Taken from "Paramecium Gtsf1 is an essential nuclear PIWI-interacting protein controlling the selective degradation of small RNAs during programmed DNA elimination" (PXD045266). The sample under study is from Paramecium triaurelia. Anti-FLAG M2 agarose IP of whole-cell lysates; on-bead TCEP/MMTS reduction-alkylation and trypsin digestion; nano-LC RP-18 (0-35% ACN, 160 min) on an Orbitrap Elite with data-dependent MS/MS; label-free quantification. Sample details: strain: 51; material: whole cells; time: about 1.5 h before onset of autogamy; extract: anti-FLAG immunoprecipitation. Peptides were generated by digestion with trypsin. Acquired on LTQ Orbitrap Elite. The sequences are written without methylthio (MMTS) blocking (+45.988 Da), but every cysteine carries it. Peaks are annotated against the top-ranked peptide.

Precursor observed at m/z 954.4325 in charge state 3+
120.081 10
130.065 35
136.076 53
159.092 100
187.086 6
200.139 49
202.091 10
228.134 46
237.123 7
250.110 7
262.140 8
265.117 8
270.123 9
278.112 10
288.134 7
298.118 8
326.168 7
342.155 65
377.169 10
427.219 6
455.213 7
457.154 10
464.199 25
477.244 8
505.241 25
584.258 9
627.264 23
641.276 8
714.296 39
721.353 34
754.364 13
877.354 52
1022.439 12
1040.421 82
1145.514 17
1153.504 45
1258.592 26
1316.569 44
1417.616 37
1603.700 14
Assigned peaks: 136.08 Imm-Y; 159.09 Imm-W; 200.14 a2; 228.13 b2; 237.12 int TY-CO; 262.14 y2; 265.12 int TY; 270.12 int WT-H2O; 278.11 int NY; 288.13 int WT; 377.17 y3; 455.21 int PEDI; 464.20 y4; 477.24 a4; 505.24 b4; 584.26 int PEDIE; 627.26 y5; 641.28 int PEDIEG; 714.30 y6; 877.35 y7; 1040.42 y8; 1145.51 b10; 1153.50 y9; 1258.59 b11; 1316.57 y10; 1417.62 y11; 1603.70 y12
Match: NINYPEDIEGLWTYLYYSYSDDK
How sure: 99%
Also possible: none found
Mods: none | Molecular formula: C133H181N27O44 | Theoretical neutral mass: 2860.2756 Da | Intensity explained: 77% | Bond coverage: 14 of 22 | Residues whose order the peaks leave open: N1-I2, N3-Y4, P5-G10, D22-K23